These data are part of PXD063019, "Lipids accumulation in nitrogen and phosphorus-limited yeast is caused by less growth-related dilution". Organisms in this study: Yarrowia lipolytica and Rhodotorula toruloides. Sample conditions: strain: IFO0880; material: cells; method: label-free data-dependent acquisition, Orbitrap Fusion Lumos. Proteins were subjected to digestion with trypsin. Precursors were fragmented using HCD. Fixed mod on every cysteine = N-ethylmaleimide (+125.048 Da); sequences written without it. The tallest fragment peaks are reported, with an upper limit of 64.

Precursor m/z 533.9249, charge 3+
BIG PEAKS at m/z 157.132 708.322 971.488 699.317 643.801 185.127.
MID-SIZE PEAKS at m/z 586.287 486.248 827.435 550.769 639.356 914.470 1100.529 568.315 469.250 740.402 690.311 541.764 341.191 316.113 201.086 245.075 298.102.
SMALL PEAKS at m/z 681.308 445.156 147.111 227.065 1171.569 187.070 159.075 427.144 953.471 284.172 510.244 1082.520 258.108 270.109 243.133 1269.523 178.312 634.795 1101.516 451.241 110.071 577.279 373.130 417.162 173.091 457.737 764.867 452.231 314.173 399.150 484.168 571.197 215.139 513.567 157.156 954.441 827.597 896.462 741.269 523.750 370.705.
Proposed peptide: AIEDAEGSSTAVQGHK (prob. 0.99)
Chemical formula: C65H106N20O27; Calculated mass: 1598.7536 Da; Precursor error: -0.5 ppm; Bond coverage: 15 of 15; Organism: Rhodotorula toruloides; Precursor neutral mass: 1598.753 Da; Residues whose order the peaks leave open: none
Fragment matches: 157.132 = a2, 708.322 = y14(2+), 971.488 = y10, 699.317 = y14-H2O(2+), 643.801 = y13(2+), 185.127 = b2, 586.287 = y12(2+), 486.248 = y10(2+), 827.435 = y8, 550.769 = y11(2+), 639.356 = y6, 914.470 = y9, 1100.529 = y11, 568.315 = y5, 469.250 = y4, 740.402 = y7, 541.764 = y11-H2O(2+), 341.191 = y3, 316.113 = internal EDA, 201.086 = internal AE, 245.075 = internal ED, 298.102 = internal EDA-H2O, 445.156 = internal EDAE, 147.111 = y1, 227.065 = internal ED-H2O, 1171.569 = y12, 187.070 = internal DA, 159.075 = internal DA-CO, 953.471 = y10-H2O, 284.172 = y2, 510.244 = y15(3+), 1082.520 = y11-H2O, 258.108 = internal AEG, 243.133 = internal IE, 634.795 = y13-H2O(2+), 451.241 = y4-H2O, 110.071 = imm H, 577.279 = y12-H2O(2+), 173.091 = internal TA, 457.737 = y9(2+), 764.867 = y15(2+), 314.173 = b3, 215.139 = internal IE-CO, 896.462 = y9-H2O, 370.705 = y7(2+)